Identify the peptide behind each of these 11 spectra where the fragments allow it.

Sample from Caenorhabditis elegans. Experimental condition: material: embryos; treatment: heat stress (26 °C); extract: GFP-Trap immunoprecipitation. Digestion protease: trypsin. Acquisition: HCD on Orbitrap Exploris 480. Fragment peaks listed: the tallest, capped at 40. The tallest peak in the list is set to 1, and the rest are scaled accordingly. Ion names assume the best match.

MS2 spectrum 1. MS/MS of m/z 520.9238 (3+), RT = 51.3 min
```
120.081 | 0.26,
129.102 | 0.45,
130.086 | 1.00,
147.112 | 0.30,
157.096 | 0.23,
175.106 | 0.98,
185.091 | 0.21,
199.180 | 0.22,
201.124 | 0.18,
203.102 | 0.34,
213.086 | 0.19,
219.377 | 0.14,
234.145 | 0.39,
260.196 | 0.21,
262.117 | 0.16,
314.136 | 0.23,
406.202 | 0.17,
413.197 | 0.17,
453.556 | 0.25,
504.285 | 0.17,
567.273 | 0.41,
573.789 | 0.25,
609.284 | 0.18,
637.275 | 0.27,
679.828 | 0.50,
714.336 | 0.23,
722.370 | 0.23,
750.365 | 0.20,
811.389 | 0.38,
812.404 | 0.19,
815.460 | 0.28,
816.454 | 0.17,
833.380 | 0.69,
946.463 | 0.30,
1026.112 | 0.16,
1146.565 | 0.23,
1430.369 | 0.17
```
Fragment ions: no ion series assigned
Sequence: none found

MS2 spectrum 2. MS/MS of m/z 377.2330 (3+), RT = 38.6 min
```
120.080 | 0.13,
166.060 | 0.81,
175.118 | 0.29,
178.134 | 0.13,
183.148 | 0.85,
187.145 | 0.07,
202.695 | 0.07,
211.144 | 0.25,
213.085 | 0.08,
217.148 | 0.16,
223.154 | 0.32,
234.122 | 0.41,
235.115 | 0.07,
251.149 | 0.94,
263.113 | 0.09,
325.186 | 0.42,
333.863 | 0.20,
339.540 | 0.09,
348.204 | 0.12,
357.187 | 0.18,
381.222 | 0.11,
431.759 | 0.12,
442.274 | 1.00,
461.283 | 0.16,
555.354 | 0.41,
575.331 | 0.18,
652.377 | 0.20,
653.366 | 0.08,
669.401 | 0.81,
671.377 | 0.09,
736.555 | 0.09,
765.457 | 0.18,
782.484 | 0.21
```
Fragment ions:
y1: 175.118
PI-CO internal: 183.148
PI internal: 211.144
a2: 223.154
HP internal: 235.115
b2: 251.149
PIN internal: 325.186
b3: 348.204
y8-NH3++: 431.759
y4: 442.274
b4: 461.283
y5: 555.354
b5: 575.331
y6-NH3: 652.377
y6: 669.401
b6-NH3: 671.377
y7-NH3: 765.457
y7: 782.484
Sequence: IHPINLLT[-18.0106]AR (good)
PTMs: dehydration on T8
Elemental formula: C52H88N16O12
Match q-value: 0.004
From protein: RNA-binding protein RO60 (rop-1, Q27274)
Location: 423-432

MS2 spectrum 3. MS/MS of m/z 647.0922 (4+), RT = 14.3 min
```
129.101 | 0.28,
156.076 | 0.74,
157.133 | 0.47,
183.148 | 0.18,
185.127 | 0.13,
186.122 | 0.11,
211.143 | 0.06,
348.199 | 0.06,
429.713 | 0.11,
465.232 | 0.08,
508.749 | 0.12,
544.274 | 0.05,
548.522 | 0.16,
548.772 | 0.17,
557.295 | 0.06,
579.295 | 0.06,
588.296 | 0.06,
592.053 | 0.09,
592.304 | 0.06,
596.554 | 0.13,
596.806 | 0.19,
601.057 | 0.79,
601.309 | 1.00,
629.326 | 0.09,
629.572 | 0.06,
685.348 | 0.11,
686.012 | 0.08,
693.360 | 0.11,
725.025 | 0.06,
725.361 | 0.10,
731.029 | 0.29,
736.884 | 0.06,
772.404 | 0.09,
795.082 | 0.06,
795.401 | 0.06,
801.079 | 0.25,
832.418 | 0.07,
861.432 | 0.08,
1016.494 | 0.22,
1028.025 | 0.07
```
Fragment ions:
y1: 156.076
a2: 157.133
b2: 185.127
PIH internal: 348.199
y10++: 508.749
b11++: 557.295
y23++++: 601.057
y23++++ iso1: 601.309
y24++++: 629.326
y24++++ iso1: 629.572
y20+++: 685.348
y21+++: 731.029
y14++: 736.884
y15++: 772.404
y23+++: 801.079
y8: 832.418
y10: 1016.494
Sequence: ALPIHTSAGH[+57.0215]AVTQKPSSTTTTGKH (speculative); else ALPIH[+57.0215]TSAGHAVTQKPSSTTTTGKH (speculative)
The peaks do not settle the modification site.

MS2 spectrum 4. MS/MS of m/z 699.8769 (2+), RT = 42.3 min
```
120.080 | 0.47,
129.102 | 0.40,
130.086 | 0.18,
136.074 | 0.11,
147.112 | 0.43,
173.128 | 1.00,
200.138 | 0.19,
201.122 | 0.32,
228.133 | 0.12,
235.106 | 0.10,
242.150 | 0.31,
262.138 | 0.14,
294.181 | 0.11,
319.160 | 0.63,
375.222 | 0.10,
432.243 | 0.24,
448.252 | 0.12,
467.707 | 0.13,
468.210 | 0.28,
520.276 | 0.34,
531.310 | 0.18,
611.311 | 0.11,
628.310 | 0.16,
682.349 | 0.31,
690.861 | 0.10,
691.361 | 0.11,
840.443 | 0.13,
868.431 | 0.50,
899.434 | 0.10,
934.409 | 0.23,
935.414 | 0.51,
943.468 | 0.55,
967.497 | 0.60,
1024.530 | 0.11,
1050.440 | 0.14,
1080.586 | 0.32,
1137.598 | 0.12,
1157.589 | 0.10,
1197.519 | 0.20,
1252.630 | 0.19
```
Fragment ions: no ion series assigned
Sequence: no reliable match

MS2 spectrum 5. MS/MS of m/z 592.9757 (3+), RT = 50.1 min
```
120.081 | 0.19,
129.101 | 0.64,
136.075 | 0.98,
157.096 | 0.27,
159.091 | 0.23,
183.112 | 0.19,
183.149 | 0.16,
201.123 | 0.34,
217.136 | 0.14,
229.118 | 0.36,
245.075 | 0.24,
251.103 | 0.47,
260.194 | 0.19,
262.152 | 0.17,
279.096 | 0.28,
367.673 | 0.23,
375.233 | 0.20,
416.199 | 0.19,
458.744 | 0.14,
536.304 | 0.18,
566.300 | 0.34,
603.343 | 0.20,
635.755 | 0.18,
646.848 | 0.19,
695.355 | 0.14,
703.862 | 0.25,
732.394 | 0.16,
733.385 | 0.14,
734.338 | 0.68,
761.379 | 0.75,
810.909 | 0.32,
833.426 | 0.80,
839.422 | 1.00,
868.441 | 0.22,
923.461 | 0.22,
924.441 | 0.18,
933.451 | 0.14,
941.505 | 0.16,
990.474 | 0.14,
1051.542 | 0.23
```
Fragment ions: no ion series assigned
Sequence: no reliable match

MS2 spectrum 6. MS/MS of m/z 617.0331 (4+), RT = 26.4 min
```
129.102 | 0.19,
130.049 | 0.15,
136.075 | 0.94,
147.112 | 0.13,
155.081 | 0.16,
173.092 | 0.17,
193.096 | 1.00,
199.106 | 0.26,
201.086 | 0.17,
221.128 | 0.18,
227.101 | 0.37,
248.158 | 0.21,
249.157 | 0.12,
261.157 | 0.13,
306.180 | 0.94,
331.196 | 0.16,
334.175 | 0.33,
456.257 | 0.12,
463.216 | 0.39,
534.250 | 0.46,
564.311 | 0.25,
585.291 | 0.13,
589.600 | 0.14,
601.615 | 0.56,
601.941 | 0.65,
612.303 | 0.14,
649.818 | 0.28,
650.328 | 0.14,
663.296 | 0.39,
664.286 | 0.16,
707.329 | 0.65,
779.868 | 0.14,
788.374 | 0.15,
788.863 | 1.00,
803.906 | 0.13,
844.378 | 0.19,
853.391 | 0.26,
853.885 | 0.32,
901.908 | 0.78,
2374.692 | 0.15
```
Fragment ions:
y1-H2O: 129.102
imm. Y: 136.075
y1: 147.112
EA-CO internal: 173.092
a1: 193.096
EP-CO internal: 199.106
EA internal: 201.086
EP internal: 227.101
y2: 248.158
a2: 306.180
b2: 334.175
y7++: 456.257
b3: 463.216
b4: 534.250
y9++: 585.291
y14+++: 601.615
y10++: 649.818
b5: 663.296
y11++: 707.329
y12-H2O++: 779.868
y12++: 788.863
y13-H2O++: 844.378
y13++: 853.391
y13++ iso1: 853.885
y14++: 901.908
Sequence: [+57.0215]-YLEAEPEYDEEEHREQITK (fair)

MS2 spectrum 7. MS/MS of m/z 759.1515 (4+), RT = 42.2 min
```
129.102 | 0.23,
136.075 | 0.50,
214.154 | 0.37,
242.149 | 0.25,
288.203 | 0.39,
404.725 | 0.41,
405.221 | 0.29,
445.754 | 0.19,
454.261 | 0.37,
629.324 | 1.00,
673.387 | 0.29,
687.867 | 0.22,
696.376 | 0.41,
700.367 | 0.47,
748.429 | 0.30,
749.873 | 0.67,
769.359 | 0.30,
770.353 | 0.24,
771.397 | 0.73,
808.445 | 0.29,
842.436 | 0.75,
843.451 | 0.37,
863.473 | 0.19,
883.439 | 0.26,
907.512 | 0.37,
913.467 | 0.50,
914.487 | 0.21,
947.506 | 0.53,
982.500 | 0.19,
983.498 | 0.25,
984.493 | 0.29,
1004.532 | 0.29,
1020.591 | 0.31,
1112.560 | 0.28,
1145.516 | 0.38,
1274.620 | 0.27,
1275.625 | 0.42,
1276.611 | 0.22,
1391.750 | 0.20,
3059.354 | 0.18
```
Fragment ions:
y1-H2O: 129.102
b7++: 404.725
b8-NH3++: 445.754
b8++: 454.261
y5: 629.324
b13-NH3++: 687.867
b13++: 696.376
y6: 700.367
y7: 771.397
b7: 808.445
y8: 842.436
b16-NH3++: 843.451
b8: 907.512
y9: 913.467
b19++: 1004.532
b9: 1020.591
b13: 1391.750
Sequence: QQRPQGIVIGGQEPLTSAM[+15.9949]LAAAAPQEQK (good); else QQRPQGIVIGGQEP[+15.9949]LTSAMLAAAAPQEQK (speculative)
The peaks do not settle the modification site.
PTMs: oxidation on M19
Elemental formula: C129H217N39O43S
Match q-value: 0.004

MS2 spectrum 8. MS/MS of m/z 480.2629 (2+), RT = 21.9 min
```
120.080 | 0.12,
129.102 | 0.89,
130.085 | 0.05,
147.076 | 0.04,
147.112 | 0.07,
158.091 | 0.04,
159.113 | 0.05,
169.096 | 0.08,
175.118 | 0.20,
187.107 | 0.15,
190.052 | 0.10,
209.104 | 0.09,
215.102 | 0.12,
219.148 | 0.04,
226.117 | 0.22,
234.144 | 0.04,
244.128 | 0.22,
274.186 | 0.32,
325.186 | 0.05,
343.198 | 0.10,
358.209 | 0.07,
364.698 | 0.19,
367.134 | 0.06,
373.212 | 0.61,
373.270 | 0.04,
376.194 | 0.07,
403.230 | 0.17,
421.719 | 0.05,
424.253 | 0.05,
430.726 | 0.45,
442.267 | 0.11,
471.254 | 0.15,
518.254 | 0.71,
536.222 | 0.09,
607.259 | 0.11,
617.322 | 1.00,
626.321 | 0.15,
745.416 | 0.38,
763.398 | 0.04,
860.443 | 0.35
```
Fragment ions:
y1-NH3: 158.091
y1: 175.118
a2: 187.107
b2: 215.102
DK internal: 244.128
y2: 274.186
b3-H2O: 325.186
b3: 343.198
y6-NH3++: 364.698
y6++: 373.212
y3: 403.230
y7-H2O++: 421.719
b4-H2O: 424.253
y7++: 430.726
b4: 442.267
precursor-H2O++: 471.254
y4: 518.254
y5: 617.322
y6: 745.416
y7: 860.443
Sequence: VDKVDEVR (firm)
PTMs: none
Elemental formula: C40H70N12O15
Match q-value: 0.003
From protein: Alpha-catenin-like protein hmp-1 (hmp-1, P90947)
Location: 146-153

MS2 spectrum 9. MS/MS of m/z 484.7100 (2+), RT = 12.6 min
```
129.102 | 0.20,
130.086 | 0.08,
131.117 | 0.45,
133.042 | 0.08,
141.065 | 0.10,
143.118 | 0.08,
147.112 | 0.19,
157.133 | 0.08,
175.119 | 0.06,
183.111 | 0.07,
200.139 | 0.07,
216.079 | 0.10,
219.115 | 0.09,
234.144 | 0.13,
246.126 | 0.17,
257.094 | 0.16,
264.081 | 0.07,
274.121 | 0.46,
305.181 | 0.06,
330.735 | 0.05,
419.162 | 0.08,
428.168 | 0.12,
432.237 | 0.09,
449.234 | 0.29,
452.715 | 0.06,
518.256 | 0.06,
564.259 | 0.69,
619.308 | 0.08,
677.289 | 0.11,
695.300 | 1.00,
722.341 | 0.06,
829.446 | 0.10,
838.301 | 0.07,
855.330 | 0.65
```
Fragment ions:
y1-H2O: 129.102
y1-NH3: 130.086
imm. C(cam): 133.042
y1: 147.112
y2: 234.144
a2: 246.126
b2: 274.121
y3: 305.181
y8-H2O++: 419.162
y8++: 428.168
y5: 449.234
y6: 564.259
y7-H2O: 677.289
y7: 695.300
y8-NH3: 838.301
y8: 855.330
Sequence: IC[+57.0215]MN[+0.9840]GSASK (firm)
PTMs: carbamidomethylation on C2 and deamidation on N4
Elemental formula: C37H65N11O15S2
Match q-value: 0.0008
From protein: Proteasome component Ecm29 N-terminal domain-containing protein (ecps-1, Q18983)
Location: 347-355

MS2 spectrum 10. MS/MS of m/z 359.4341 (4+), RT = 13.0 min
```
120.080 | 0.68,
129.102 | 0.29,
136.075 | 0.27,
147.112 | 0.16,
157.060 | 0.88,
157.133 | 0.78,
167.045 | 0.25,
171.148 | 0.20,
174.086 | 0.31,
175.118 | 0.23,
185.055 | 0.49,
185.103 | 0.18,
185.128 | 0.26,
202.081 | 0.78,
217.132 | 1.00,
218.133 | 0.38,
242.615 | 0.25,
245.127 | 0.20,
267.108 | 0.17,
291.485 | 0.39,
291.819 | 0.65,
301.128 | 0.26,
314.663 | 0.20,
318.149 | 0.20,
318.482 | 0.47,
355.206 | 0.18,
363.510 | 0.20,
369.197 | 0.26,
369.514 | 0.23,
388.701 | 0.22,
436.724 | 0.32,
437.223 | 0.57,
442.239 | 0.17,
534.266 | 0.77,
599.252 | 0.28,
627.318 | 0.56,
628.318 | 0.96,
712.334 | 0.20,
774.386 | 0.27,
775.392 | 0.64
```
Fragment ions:
a2: 171.148
y1: 175.118
y3++: 185.103
y4++: 242.615
y3: 369.197
y10+++: 369.514
y5: 599.252
y6: 712.334
Sequence: VVEHTGVIDDHGR via the M+1 peak (good)
PTMs: none
Elemental formula: C60H96N20O21
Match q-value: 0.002
From protein: Disks large homolog 1 (dlg-1, G5ECY0)
Location: 184-196

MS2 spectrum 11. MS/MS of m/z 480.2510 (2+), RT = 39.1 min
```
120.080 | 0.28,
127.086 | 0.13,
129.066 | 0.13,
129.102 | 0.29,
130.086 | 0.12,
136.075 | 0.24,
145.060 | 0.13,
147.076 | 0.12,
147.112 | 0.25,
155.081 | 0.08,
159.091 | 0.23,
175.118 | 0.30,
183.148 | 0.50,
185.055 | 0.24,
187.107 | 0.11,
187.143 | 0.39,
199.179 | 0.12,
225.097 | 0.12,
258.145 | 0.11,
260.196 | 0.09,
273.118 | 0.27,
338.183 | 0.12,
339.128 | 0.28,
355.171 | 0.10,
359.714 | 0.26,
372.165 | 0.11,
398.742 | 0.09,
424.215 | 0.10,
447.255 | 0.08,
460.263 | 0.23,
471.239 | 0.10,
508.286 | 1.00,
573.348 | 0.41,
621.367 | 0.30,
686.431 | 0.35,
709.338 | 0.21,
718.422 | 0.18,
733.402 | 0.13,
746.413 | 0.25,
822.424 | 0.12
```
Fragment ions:
imm. Y: 136.075
y1: 175.118
b2: 185.055
y2: 338.183
b4: 339.128
y6++: 359.714
IGLY internal: 447.255
precursor-H2O++: 471.239
y4: 508.286
y5: 621.367
y6: 718.422
Sequence: S[-18.0106]DGPIGLYR (tentative); else SD[-18.0106]GPIGLYR (tentative)
The peaks do not settle the modification site.